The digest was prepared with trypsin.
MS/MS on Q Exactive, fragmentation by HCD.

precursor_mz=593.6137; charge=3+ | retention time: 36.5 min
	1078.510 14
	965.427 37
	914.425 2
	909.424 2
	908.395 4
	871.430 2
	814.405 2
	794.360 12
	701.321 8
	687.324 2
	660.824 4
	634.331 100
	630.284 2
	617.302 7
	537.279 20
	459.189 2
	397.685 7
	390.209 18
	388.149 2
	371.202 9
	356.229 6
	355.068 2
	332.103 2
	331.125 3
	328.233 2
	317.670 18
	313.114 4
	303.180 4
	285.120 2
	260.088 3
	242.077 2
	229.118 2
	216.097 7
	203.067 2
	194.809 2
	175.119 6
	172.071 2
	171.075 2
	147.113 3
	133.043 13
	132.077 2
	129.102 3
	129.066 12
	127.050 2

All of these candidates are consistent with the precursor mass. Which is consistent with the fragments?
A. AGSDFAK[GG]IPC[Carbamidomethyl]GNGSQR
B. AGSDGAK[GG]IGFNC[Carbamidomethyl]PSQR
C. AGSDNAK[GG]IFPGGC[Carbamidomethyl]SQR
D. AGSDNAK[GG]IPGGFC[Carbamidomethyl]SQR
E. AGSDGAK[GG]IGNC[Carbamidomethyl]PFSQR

It's E: AGSDGAK[GG]IGNC[Carbamidomethyl]PFSQR. Matched fragment ions of the b and y series: 6 for A, 15 for B, 8 for C, 8 for D and 20 for E.

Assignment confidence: 99%
Peaks accounted for: 129.07: b2, 133.04: imm. C(cam), 172.07: internal GN, 175.12: y1, 203.07: internal SD, 216.10: b3, 242.08: internal GSD-18, 260.09: internal GSD, 303.18: y2, 313.11: b4-18, 317.67: y5^2, 328.23: internal K[GG]I-28, 331.13: b4, 332.10: internal GNC[Carbamidomethyl], 356.23: internal K[GG]I, 371.20: internal GAK[GG], 388.15: b5, 390.21: y3, 397.69: y6^2, 459.19: b6, 537.28: y4, 617.30: y5-17, 634.33: y5, 660.82: y10^2, 701.32: b7, 794.36: y6, 814.41: b8, 871.43: b9, 908.40: y7, 965.43: y8, 1078.51: y9